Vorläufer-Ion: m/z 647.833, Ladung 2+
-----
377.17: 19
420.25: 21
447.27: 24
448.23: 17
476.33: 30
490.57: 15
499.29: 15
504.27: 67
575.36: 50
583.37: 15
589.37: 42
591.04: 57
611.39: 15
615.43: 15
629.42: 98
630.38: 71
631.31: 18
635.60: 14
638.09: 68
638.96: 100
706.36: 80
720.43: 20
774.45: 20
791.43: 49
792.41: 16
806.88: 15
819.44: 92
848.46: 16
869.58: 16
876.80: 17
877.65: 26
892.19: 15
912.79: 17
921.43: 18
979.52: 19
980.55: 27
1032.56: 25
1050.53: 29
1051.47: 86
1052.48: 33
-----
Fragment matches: y(5) 447.27 | y(6) 504.27 | y(7) 575.36 | y(8) 706.36 | y(9) 819.44 | y(11) 1032.56 | b(3) 377.17 | b(4) 476.33 | b(5) 589.37 | b(6) 720.43 | b(7) 791.43 | b(8) 848.46 | b(7)-NH3 774.45 | precursor-H2O^2 638.96 | b(7) M+1 792.41
Best hit: VYNVIMAGGGGTR (confidence 0.99)
Modifications: none
Chemical formula: C55H91N17O17S
Monoisotopic mass: 1293.6500 Da
Backbone bonds with an ion: 7 of 12
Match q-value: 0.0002
Protein match: mannose-1-phosphate guanylyltransferase (manC, Q183L6)
Protein positions: 3-15
Species: Clostridioides difficile

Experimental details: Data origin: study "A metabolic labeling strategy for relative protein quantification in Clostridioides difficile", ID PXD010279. Organism: Clostridioides difficile 630. Sample details: strain: 630Δerm; material: cells; extract: cytosolic protein fraction; medium: brain heart infusion (BHI) complex medium; time: late exponential phase; internal standard: 15N-labelled cells grown on 15N-CDCM. The digest was prepared with trypsin. Acquisition: CID on LTQ Orbitrap Velos. MS2 resolution: low (0.5 m/z tolerance).